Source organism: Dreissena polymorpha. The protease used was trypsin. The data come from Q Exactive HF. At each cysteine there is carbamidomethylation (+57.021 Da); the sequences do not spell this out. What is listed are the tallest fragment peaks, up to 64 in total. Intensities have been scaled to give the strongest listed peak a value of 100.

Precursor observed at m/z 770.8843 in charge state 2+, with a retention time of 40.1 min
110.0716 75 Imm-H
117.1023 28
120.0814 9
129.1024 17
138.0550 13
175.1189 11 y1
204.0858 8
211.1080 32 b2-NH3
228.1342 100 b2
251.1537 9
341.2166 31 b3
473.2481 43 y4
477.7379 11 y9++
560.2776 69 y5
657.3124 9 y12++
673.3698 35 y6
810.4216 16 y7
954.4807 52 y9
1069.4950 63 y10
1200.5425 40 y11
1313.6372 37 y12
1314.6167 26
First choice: VQLMDGSHISPNSR 99%
Bonds covered: 9 of 13 | Protein: Metalloendopeptidase (DPMN_150155, A0A9D4FH62) | Position in protein: 688-701 | Residues the ladder does not order: V1-Q2, G6-S7, P11-S13